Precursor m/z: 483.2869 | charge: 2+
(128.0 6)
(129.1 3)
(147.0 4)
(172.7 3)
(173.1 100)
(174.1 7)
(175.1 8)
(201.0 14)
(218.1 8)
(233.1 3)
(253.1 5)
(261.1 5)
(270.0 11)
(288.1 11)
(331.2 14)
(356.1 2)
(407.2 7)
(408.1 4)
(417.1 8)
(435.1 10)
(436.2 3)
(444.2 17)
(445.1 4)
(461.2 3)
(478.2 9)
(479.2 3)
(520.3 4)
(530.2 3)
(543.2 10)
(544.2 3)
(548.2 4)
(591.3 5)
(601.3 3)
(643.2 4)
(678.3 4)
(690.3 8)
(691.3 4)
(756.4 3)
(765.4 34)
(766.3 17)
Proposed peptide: SISSLFLAK [secure, 99%]
Modifications: none; Theoretical neutral mass: 964.5593 Da; Precursor mass error: -0.1 ppm; Explained intensity: 63%; Cleavages seen: 7 of 8; Protein match: NUDIX hydrolase (Tery_1124, Q116T8); Taxon: Trichodesmium erythraeum; Measured neutral mass: 964.559 Da; Order taken from the database: S1-I2
Marked peaks:
y1	147.0
a2	173.1
b2	201.0
y2	218.1
b3-H2O	270.0
b3	288.1
y3	331.2
y4-NH3	461.2
y4	478.2
y4 13C	479.2
y5	591.3
y6	678.3
y7	765.4
y7 13C	766.3

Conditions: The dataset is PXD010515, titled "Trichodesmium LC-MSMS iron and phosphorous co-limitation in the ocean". Organism of origin: Trichodesmium erythraeum IMS101. Sample conditions: strain: IMS101. Digestion: trypsin. The mass spectrometer used for acquisition was Orbitrap Fusion. MS2 resolution: low (0.5 m/z tolerance).